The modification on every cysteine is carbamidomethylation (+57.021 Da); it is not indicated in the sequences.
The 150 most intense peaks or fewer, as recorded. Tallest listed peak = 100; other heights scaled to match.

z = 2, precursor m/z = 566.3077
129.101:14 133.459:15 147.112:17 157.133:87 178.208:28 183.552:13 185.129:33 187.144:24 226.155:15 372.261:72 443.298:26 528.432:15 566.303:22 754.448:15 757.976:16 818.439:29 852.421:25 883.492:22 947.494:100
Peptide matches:
* ALEEM[Oxidation]VAPKK, probability 0.99
Calculated monoisotopic mass: 1130.6005 Da | Mass error: +0.3 ppm | Backbone bonds with an ion: 5 of 9
What each peak is: 129.101 [y1-H2O], 147.112 [y1], 157.133 [a2], 185.129 [b2], 226.155 [internal PK], 372.261 [y3], 443.298 [y4], 754.448 [y7-CH4SO], 818.439 [y7], 883.492 [y8-CH4SO], 947.494 [y8]

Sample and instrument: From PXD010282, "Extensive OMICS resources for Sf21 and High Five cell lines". Species in the dataset: Spodoptera frugiperda and Trichoplusia ni. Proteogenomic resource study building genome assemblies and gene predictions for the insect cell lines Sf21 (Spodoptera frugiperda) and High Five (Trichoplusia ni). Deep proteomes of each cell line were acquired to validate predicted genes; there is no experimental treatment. Conditions of this sample: strain: High Five; material: cells; extract: tryptic peptides, high pH reversed-phase prefractionated; method: MaxQuant Andromeda peak list, HCD FTMS. Proteins were proteolysed with trypsin. Fragments with a clear isotope pattern were recalculated as singly charged ions.